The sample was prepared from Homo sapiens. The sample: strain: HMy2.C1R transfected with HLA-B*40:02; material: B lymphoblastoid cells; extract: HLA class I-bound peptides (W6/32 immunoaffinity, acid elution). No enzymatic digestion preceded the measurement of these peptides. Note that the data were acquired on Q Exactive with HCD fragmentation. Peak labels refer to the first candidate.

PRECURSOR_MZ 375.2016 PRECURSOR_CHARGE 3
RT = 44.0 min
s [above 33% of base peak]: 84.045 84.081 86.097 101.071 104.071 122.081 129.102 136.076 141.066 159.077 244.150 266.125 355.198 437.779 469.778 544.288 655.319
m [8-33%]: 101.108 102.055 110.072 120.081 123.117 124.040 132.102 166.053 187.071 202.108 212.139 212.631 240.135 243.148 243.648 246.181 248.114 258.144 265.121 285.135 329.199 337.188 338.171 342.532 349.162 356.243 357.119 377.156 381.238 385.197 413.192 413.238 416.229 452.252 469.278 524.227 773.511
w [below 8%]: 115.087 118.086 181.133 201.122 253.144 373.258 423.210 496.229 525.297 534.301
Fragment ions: 132.102 (y1) | 416.229 (y3) | 544.288 (y5) | 258.144 (b2) | 355.198 (b3) | 452.252 (b4) | 655.319 (y6-NH3) | 240.135 (b2-H2O) | 337.188 (b3-H2O) | 338.171 (b3-NH3) | 101.108 (a1) | 266.125 (int. GAH) | 413.192 (int. GAHF) | 84.045 (Imm-E-H2O) | 84.081 (Imm-K-NH3) | 86.097 (Imm-L/I) | 101.071 (Imm-Q) | 102.055 (Imm-E) | 110.072 (Imm-H) | 120.081 (Imm-F)
What it could be:
* KEPPQGAHFL | confident, 99%
Modified residues: none | Calculated monoisotopic mass: 1122.5822 Da | Mass error: +0.7 ppm | Explained intensity: 46% | Bond coverage: 6 of 9 | Precursor neutral mass: 1122.583 Da